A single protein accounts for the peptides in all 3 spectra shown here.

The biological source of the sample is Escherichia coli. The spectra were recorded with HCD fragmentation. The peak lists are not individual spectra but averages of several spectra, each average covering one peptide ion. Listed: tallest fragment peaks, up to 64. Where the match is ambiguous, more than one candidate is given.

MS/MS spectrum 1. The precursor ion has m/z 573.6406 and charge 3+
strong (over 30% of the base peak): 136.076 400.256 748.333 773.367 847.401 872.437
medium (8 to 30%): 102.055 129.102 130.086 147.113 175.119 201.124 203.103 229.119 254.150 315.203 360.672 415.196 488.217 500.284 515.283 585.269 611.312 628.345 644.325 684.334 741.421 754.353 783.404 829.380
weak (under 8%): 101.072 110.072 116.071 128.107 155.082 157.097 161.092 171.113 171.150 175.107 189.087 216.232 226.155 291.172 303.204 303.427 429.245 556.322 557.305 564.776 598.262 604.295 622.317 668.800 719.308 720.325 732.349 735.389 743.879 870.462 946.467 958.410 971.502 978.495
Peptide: TTQKYINELQANPAK
How sure: 99%
Competing matches: none in contention
Annotated peaks: 101.072 = imm(Q), 102.055 = imm(E), 129.102 = y1-H2O, 130.086 = y1-NH3, 136.076 = imm(Y), 147.113 = y1, 175.107 = a2, 201.124 = y2-NH3, 203.103 = b2, 315.203 = y3, 429.245 = y4, 500.284 = y5, 604.295 = b5-H2O, 611.312 = y6-NH3, 622.317 = b5, 628.345 = y6, 735.389 = b6, 741.421 = y7, 870.462 = y8, 978.495 = b8

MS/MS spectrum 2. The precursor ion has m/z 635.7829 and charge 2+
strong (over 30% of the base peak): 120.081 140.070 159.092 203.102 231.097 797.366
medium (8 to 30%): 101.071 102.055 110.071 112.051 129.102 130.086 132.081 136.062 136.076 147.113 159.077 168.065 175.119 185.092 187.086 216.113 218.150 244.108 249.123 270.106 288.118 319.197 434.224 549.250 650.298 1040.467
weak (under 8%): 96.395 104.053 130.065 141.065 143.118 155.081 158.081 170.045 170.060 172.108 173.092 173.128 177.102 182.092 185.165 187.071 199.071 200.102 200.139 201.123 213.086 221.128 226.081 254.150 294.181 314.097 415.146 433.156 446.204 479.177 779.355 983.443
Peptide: TEGWFTDDTAK
How sure: 99%
Competing matches: none in contention
Annotated peaks: 102.055 = imm(E), 120.081 = imm(F), 129.102 = y1-H2O, 130.086 = y1-NH3, 147.113 = y1, 155.081 = internal-TA-H2O, 159.077 = internal-EG-CO, 159.092 = imm(W), 173.092 = internal-TA, 187.071 = internal-EG, 200.139 = y2-H2O, 201.123 = y2-NH3, 203.102 = a2, 213.086 = b2-H2O, 216.113 = internal-GW-CO, 218.150 = y2, 221.128 = internal-FT-CO, 231.097 = b2, 244.108 = internal-GW, 249.123 = internal-FT, 270.106 = b3-H2O, 288.118 = b3, 319.197 = y3, 433.156 = internal-TDDT, 434.224 = y4, 479.177 = internal-FTDD, 549.250 = y5, 650.298 = y6, 779.355 = y7-H2O, 797.366 = y7, 983.443 = y8, 1040.467 = y9

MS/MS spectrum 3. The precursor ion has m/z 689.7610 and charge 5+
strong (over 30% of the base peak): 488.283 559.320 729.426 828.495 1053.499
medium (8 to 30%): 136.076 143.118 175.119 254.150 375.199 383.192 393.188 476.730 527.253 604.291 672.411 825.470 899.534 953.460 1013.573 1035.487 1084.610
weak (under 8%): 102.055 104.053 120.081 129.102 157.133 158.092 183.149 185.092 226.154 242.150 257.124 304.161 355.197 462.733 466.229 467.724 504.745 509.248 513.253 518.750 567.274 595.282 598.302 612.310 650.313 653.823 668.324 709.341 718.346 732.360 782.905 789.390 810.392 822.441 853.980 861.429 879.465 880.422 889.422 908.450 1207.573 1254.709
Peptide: TPGHPEIGYTPGVETTTGPLGQGLANAVGLAIAER
How sure: 99%
Competing matches: none in contention
Annotated peaks: 102.055 = imm(E), 136.076 = imm(Y), 158.092 = y1-NH3, 175.119 = y1, 242.150 = internal-GLA, 254.150 = internal-PGV, 257.124 = internal-ANA, 304.161 = y2, 355.197 = internal-TPGV, 375.199 = y3, 383.192 = internal-PGVE, 393.188 = b4, 467.724 = b9-H2O++, 476.730 = b9++, 488.283 = y4, 527.253 = b10++, 559.320 = y5, 595.282 = b12-H2O++, 604.291 = b12++, 653.823 = b13++, 709.341 = b14-H2O++, 718.346 = b14++, 729.426 = y7, 789.390 = b8, 810.392 = b16-H2O++, 825.470 = y17++, 828.495 = y8, 853.980 = y18++, 889.422 = b18-H2O++, 899.534 = y9, 1013.573 = y10, 1035.487 = b10-H2O, 1053.499 = b10, 1084.610 = y11, 1207.573 = b12, 1254.709 = y13

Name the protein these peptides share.
Transketolase 2 (tktB, P33570).

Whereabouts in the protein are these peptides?
TPGHPEIGYTPGVETTTGPLGQGLANAVGLAIAER (96-130), TEGWFTDDTAK (192-202), TTQKYINELQANPAK (339-353).

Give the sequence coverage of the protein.
Sequence coverage is 9% (61 of 667 residues).